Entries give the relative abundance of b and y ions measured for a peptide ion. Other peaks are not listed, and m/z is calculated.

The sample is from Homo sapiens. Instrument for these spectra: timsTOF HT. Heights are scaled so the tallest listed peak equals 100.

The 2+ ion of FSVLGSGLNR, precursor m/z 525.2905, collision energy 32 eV
235.108 11 b2
289.162 7 y2
334.176 7 b3
402.246 5 y3
459.267 5 y4
546.299 46 y5
603.321 71 y6
648.335 7 b7
716.405 100 y7
815.473 32 y8
902.505 26 y9

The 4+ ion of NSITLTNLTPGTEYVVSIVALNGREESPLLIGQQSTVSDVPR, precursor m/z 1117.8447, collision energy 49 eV
272.172 90 y2
315.166 73 b3
371.240 65 y3
416.214 41 b4
486.267 98 y4
529.298 100 b5
573.299 80 y5
630.346 60 b6
643.839 94 y12^2
672.367 70 y6
700.381 95 y13^2
744.389 72 b7
773.415 66 y7
805.449 87 y15^2
857.473 58 b8
860.447 41 y8
958.520 40 b9
988.506 49 y9
1116.564 65 y10
1141.590 87 y21^2
1173.586 51 y11
1198.132 80 y22^2
1233.651 54 y23^2
1257.682 51 b24^2
1283.185 90 y24^2
1383.243 37 y26^2
1386.724 93 b26^2
1399.754 50 y13
1430.240 72 b27^2
1432.777 62 y27^2
1505.748 40 b14
1676.904 47 b32^2

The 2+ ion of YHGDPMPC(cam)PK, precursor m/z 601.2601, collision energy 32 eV
244.166 34 y2
301.130 72 b2
358.151 72 b3
404.196 55 y3
473.178 66 b4
501.249 52 y4
570.231 36 b5
701.271 60 b6
729.342 100 y6
844.369 36 y7
901.391 39 y8

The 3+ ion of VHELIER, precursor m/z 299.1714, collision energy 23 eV
237.135 78 b2
304.162 76 y2
366.177 100 b3
417.246 73 y3
479.261 39 b4
530.330 44 y4
659.372 24 y5

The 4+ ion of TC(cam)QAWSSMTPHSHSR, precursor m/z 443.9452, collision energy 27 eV
262.086 65 b2
312.154 100 y5^2
360.680 80 y6^2
390.144 33 b3
411.204 72 y7^2
461.181 49 b4
486.242 41 y4
563.757 79 y10^2
720.354 36 y6
734.293 41 b6
821.401 61 y7

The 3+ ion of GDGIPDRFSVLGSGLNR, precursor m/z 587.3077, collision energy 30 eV
343.161 28 b4
358.706 33 y7^2
402.246 17 y3
459.267 43 y4
546.299 20 y5
603.321 31 y6
603.341 27 y11^2
709.381 100 y13^2
716.405 51 y7
794.434 33 y15^2
945.442 13 b9
1044.511 22 b10

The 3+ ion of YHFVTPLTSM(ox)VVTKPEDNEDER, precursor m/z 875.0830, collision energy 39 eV
301.130 100 b2
304.162 74 y2
448.198 46 b3
502.202 50 y8^2
547.266 90 b4
566.249 46 y9^2
616.773 65 y10^2
648.314 60 b5
662.274 46 y5
745.367 54 b6
777.301 59 y6
883.399 36 y15^2
988.467 62 y17^2
1003.396 39 y8
1038.991 60 y18^2
1088.526 36 y19^2
1131.491 91 y9
1162.060 57 y20^2
1225.065 35 b21^2
1232.539 23 y10
1391.703 25 b12

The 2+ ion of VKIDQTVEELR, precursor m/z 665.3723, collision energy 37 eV
645.357 44 y5
746.404 60 y6
874.463 76 y7
989.490 41 y8
1042.542 67 b9
1102.574 100 y9

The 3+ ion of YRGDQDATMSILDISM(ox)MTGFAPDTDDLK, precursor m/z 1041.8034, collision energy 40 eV
490.251 32 y4
492.220 62 b4
590.280 31 y11^2
676.319 61 b12^2
706.325 56 y6
733.833 100 b13^2
735.306 37 b6
772.834 44 y14^2
790.375 40 b14^2
803.378 61 y7
806.343 23 b7
829.376 21 y15^2
874.415 31 y8
907.390 19 b8
999.974 41 y18^2
1021.484 39 y9
1023.452 30 b18^2
1038.431 22 b9
1043.490 53 y19^2
1051.963 82 b19^2
1078.505 32 y10
1125.463 25 b10
1125.497 38 b20^2
1159.534 63 y21^2
1161.016 48 b21^2
1179.553 75 y11
1238.547 16 b11
1310.593 37 y12
1351.631 27 b12